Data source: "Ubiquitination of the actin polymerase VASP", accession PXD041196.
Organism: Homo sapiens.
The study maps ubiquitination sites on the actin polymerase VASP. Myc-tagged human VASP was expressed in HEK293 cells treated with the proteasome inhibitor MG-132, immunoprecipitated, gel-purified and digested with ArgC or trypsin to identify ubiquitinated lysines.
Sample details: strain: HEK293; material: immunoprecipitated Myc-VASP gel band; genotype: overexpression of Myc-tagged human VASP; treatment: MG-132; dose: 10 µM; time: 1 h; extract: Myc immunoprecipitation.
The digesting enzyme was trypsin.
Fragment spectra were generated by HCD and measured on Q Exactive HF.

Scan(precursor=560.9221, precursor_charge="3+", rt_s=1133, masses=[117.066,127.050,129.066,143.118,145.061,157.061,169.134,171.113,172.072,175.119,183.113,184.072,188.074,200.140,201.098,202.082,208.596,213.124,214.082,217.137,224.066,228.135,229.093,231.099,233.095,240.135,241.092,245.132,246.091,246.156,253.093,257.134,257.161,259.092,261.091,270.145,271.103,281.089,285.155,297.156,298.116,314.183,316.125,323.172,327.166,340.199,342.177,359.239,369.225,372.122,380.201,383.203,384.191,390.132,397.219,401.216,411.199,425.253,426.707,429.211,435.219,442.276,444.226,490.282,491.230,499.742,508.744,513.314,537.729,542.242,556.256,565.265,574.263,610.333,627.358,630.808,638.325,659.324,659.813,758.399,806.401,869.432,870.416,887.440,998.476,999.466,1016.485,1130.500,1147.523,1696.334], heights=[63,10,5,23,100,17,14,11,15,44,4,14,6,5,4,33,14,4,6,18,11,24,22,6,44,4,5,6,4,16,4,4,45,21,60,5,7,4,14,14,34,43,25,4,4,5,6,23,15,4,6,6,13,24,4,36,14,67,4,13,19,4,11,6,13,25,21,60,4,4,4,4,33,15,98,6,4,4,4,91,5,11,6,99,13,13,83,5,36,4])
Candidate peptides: {"SGGGGLME[Carbamidomethyl]EMNAMLAR": "very weak", "SGGGGLMEE[Carbamidomethyl]MNAMLAR": "very weak"}
Too few site-determining ions to place the modification firmly.
Precursor neutral mass: 1679.744 Da
Peak annotations (top candidate):
* 117.066 = a2
* 127.050 = b2-H2O
* 145.061 = b2
* 172.072 = int GGG
* 175.119 = y1
* 184.072 = b3-H2O
* 202.082 = b3
* 228.135 = int GGL
* 229.093 = int GGGG
* 241.092 = b4-H2O
* 246.156 = y2
* 285.155 = int GGGL
* 298.116 = b5-H2O
* 316.125 = b5
* 359.239 = y3
* 401.216 = a6
* 411.199 = b6-H2O
* 429.211 = b6
* 490.282 = y4
* 542.242 = b7-H2O
* 806.401 = y7